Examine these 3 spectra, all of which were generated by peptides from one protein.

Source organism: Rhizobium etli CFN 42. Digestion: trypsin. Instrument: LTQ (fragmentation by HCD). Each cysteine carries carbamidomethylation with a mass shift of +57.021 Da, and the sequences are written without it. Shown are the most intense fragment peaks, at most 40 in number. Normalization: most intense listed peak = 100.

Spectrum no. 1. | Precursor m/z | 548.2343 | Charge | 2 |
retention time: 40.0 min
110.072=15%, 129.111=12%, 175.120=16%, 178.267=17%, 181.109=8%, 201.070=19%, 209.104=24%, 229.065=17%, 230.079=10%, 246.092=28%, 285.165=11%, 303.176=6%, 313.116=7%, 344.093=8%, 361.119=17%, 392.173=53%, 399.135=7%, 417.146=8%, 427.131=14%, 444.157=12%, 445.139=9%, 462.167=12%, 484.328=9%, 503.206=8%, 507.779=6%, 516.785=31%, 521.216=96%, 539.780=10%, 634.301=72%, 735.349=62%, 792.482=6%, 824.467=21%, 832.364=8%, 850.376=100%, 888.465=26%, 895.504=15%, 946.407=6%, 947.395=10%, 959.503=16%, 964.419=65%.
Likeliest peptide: MNDTIEGCR, 99%
Fragment matches:
110.072=15% ?, 129.111=12% ?, 175.120=16% y1, 178.267=17% ?, 181.109=8% ?, 201.070=19% ?, 209.104=24% ?, 229.065=17% b2-NH3, 230.079=10% int ND, 246.092=28% b2, 285.165=11% ?, 303.176=6% ?, 313.116=7% ?, 344.093=8% b3-NH3, 361.119=17% b3, 392.173=53% y3, 399.135=7% ?, 417.146=8% ?, 427.131=14% ?, 444.157=12% b4-H2O, 445.139=9% b4-NH3, 462.167=12% b4, 484.328=9% ?, 503.206=8% y4-H2O, 507.779=6% ?, 516.785=31% ?, 521.216=96% y4, 539.780=10% ?, 634.301=72% y5, 735.349=62% y6, 792.482=6% ?, 824.467=21% ?, 832.364=8% y7-H2O, 850.376=100% y7, 888.465=26% ?, 895.504=15% ?, 946.407=6% y8-H2O, 947.395=10% y8-NH3, 959.503=16% ?, 964.419=65% y8.

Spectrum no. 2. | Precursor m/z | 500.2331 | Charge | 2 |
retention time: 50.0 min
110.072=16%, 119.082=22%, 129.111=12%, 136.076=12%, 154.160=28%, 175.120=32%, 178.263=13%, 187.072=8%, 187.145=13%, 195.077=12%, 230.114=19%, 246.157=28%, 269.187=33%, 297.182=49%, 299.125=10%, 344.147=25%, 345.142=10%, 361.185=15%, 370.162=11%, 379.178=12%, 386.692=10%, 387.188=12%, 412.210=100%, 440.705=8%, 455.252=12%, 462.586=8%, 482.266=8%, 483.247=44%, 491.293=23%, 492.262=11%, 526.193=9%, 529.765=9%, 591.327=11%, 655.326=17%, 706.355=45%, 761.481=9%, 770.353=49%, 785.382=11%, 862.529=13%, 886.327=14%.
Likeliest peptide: TQDYIM[Oxidation]GR, 99%
Fragment matches:
110.072=16% ?, 119.082=22% ?, 129.111=12% ?, 136.076=12% Y immonium, 154.160=28% ?, 175.120=32% y1, 178.263=13% ?, 187.072=8% ?, 187.145=13% ?, 195.077=12% ?, 230.114=19% b2, 246.157=28% ?, 269.187=33% ?, 297.182=49% ?, 299.125=10% ?, 344.147=25% ?, 345.142=10% b3, 361.185=15% ?, 370.162=11% ?, 379.178=12% y3, 386.692=10% ?, 387.188=12% ?, 412.210=100% ?, 440.705=8% y7-H2O++, 455.252=12% ?, 462.586=8% ?, 482.266=8% ?, 483.247=44% ?, 491.293=23% ?, 492.262=11% y4, 526.193=9% ?, 529.765=9% ?, 591.327=11% y5-CH4SO, 655.326=17% y5, 706.355=45% y6-CH4SO, 761.481=9% ?, 770.353=49% y6, 785.382=11% ?, 862.529=13% ?, 886.327=14% ?.

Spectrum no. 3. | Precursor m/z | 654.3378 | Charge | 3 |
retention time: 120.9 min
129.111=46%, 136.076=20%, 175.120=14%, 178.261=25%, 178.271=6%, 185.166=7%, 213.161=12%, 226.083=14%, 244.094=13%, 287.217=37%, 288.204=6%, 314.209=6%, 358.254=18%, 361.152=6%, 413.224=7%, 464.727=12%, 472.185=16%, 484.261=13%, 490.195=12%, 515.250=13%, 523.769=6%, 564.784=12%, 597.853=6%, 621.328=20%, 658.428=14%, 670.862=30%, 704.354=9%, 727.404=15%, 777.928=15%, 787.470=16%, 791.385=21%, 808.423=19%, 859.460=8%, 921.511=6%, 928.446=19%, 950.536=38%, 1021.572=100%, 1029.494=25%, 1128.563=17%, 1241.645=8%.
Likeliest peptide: ENYTIVIVTHSMQQAAR, 99%
Fragment matches:
129.111=46% ?, 136.076=20% Y immonium, 175.120=14% y1, 178.261=25% ?, 178.271=6% ?, 185.166=7% int IV-CO, 213.161=12% int IV, 226.083=14% b2-H2O, 244.094=13% b2, 287.217=37% ?, 288.204=6% ?, 314.209=6% int TIV, 358.254=18% ?, 361.152=6% ?, 413.224=7% ?, 464.727=12% y8++, 472.185=16% ?, 484.261=13% ?, 490.195=12% b4-H2O, 515.250=13% y9++, 523.769=6% ?, 564.784=12% y10++, 597.853=6% ?, 621.328=20% y11++, 658.428=14% ?, 670.862=30% y12++, 704.354=9% y6, 727.404=15% y13++, 777.928=15% y14++, 787.470=16% ?, 791.385=21% y7, 808.423=19% ?, 859.460=8% y15++, 921.511=6% ?, 928.446=19% y8, 950.536=38% ?, 1021.572=100% ?, 1029.494=25% y9, 1128.563=17% y10, 1241.645=8% y11.

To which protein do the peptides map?
Phosphate import ATP-binding protein PstB (pstB, Q2KCV5).

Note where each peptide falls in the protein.
MNDTIEGCR (72-80), ENYTIVIVTHSMQQAAR (215-231), TQDYIMGR (262-269).

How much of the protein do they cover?
34 of its 271 residues (13%).